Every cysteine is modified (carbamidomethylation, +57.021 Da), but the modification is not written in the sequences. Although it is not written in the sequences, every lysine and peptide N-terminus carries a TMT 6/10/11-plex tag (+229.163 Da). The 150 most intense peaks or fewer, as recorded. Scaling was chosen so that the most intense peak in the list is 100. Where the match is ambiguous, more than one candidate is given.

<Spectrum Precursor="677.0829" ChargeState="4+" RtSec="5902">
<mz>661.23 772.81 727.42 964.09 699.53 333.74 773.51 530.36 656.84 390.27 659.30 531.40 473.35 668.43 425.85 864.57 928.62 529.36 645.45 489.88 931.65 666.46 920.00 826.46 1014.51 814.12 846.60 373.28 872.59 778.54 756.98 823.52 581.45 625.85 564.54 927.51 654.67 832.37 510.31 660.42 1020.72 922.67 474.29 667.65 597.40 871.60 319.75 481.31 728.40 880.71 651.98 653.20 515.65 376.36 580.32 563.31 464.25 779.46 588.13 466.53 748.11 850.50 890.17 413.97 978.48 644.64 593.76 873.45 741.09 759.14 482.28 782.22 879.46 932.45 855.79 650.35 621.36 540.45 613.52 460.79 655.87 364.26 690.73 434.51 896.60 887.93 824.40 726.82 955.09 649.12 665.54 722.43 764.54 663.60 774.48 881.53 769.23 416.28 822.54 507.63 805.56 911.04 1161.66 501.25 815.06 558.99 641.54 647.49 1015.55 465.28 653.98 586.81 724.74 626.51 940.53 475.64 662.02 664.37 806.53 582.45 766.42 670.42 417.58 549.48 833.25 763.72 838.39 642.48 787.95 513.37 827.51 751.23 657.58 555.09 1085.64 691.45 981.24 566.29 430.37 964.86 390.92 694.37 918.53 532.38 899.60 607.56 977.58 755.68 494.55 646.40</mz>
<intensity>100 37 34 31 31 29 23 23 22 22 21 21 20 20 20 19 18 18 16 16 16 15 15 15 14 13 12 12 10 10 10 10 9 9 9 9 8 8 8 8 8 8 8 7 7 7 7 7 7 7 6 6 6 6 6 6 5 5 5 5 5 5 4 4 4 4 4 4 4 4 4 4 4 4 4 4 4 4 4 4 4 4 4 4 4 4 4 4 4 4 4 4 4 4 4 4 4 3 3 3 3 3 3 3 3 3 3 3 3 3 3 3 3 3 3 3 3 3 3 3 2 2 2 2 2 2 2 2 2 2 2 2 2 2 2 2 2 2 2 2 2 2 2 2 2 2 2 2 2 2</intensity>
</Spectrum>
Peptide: DALHLAQTNGM[Oxidation]FFSTVGCHPTR - very high
Modified residues: oxidation on M11; Molecular formula: C114[13C]4H182N33[15N]O35S2; Mass error: -1.0 ppm; Cleavages seen: 18 of 21; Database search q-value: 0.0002; From protein: Deoxyribonuclease TATDN1 (TATDN1, Q6P1N9); Measured neutral mass: 2704.302 Da
Annotated peaks: [(373.28, "y3"), (510.31, "y4"), (670.42, "y5"), (727.42, "y6"), (826.46, "y7"), (927.51, "y8"), (1014.51, "y9"), (1161.66, "y10"), (581.45, "y10²⁺"), (756.98, "y13²⁺"), (814.12, "y14²⁺"), (864.57, "y15²⁺"), (928.62, "y16²⁺"), (964.09, "y17²⁺"), (416.28, "b2"), (529.36, "b3"), (666.46, "b4"), (333.74, "b4²⁺"), (390.27, "b5²⁺"), (850.50, "b6"), (425.85, "b6²⁺"), (489.88, "b7²⁺"), (625.85, "b10²⁺"), (699.53, "b11²⁺"), (772.81, "b12²⁺"), (846.60, "b13²⁺"), (778.54, "b19³⁺"), (931.65, "b15-H2O²⁺"), (667.65, "b4 isotope"), (827.51, "y7 isotope"), (1015.55, "y9 isotope")]

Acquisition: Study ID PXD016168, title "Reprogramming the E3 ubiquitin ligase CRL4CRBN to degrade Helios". This one is from Homo sapiens. Sample details: run type: fraction series; strain: Jurkat; material: cells; health: T-cell acute lymphoblastic leukemia cell line; time: 4 hours; tmt channels: vehicle (DMSO) x3, ALV1 1 µM, ALV2 1 µM; fraction: 22. Enzymatic digestion was performed using trypsin. How were the spectra acquired? On Orbitrap Fusion Lumos, using CID. Expect fragment mass errors of up to 0.5 m/z.